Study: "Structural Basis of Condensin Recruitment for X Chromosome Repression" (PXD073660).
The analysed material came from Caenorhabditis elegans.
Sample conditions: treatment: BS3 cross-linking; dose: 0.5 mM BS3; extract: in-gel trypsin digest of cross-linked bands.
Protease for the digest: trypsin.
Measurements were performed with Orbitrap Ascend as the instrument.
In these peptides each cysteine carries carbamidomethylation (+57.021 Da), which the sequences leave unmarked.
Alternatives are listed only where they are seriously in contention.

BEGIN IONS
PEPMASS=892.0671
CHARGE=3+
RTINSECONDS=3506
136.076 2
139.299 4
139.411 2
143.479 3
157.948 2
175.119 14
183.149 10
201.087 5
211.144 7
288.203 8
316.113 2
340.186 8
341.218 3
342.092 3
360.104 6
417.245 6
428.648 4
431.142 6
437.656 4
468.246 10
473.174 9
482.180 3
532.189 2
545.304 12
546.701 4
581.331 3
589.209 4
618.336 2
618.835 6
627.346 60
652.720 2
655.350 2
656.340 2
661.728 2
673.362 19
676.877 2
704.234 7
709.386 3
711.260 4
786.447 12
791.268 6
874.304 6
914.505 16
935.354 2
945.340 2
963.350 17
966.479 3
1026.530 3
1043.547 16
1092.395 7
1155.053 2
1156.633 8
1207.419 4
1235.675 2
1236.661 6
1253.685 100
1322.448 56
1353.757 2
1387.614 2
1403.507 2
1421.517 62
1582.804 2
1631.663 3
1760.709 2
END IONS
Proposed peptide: M(ox)WS(-h2o)GEDSTAEDDVPLEQIQQEIR
How sure: 30%
Lower-ranked matches: M(ox)WSGE(-h2o)DSTAEDDVPLEQIQQEIR - 20%; M(ox)WSGED(-h2o)STAEDDVPLEQIQQEIR - 20%; M(ox)WSGEDS(-h2o)TAEDDVPLEQIQQEIR - 5%; another sequence or form - 25%
The fragments leave the site open.
Annotation for the leading candidate:
- 175.119: y1
- 288.203: y2
- 417.245: y3
- 545.304: y4
- 673.362: y5
- 786.447: y6
- 914.505: y7
- 1043.547: y8
- 1156.633: y9
- 1253.685: y10
- 627.346: y10(2+)
- 676.877: y11(2+)
- 1582.804: y13
- 589.209: b5
- 704.234: b6
- 791.268: b7
- 963.350: b9
- 1092.395: b10
- 1207.419: b11
- 1322.448: b12
- 1421.517: b13
- 1631.663: b15
- 1760.709: b16
- 655.350: y5-H2O
- 656.340: y5-NH3
- 1026.530: y8-NH3
- 1235.675: y10-H2O
- 1236.661: y10-NH3
- 618.336: y10-H2O(2+)
- 618.835: y10-NH3(2+)
- 316.113: b2-H2O
- 874.304: b8-H2O
- 945.340: b9-H2O
- 1403.507: b13-H2O
- 935.354: a9
- 183.149: internal PL-CO
- 201.087: internal AE
- 211.144: internal PL
- 340.186: internal PLE
- 342.092: internal EDD-H2O
- 360.104: internal EDD
- 431.142: internal AEDD
- 468.246: internal PLEQ
- 581.331: internal PLEQI
- 709.386: internal PLEQIQ